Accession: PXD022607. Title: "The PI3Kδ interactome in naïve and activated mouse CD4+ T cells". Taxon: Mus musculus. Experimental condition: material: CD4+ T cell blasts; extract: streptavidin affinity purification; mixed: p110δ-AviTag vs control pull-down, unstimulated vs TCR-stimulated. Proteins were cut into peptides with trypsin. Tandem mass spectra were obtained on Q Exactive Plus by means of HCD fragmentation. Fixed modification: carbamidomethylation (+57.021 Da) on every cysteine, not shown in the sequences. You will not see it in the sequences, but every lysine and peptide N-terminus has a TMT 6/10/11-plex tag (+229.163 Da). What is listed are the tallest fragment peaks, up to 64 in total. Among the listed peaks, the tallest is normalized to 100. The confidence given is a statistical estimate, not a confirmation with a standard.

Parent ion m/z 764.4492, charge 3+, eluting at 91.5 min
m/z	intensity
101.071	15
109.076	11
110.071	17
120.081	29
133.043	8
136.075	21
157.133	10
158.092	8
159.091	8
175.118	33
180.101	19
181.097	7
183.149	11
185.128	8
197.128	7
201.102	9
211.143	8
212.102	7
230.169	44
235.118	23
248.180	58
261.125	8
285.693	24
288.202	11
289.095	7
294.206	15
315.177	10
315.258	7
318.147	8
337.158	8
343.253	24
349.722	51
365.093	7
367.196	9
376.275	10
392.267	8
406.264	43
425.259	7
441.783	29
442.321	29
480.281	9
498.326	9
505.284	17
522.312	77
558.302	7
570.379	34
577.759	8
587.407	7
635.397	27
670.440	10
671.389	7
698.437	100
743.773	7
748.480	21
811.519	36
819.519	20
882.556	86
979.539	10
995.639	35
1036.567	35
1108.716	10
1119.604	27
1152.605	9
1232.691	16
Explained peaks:
y1: 175.118
y2: 288.202
y3: 425.259
y4: 522.312
y5: 635.397
y6: 748.480
y7: 819.519
y8: 979.539
y9: 1036.567
b1: 343.253
b2: 442.321
b3: 570.379
b4: 698.437
b5: 811.519
b6: 882.556
b7: 995.639
b8: 1108.716
y1-NH3: 158.092
y4-NH3: 505.284
y10-CH4SO: 1119.604
y11-CH4SO: 1232.691
a1: 315.258
a4: 670.440
internal IA-CO: 157.133
internal LP-CO: 183.149
internal IA: 185.128
internal LP: 211.143
internal PH: 235.118
internal LM(+15.99): 261.125
internal GCA: 289.095
internal LM(+15.99)G: 318.147
internal M(+15.99)GC: 365.093
immonium Q: 101.071
immonium H: 110.071
immonium C(cam): 133.043
whole tag: 230.169
Call: IVQQIAILM(+15.99)GCAILPHLR [0.99]
Calculated monoisotopic mass: 2290.3220 Da
Intensity explained: 66%
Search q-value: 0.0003
Protein: Splicing factor 3B subunit 1 (Sf3b1, Q99NB9)
Residues: 667-684
Protein's organism: Mus musculus
Measured neutral mass: 2290.326 Da
Order taken from the database: none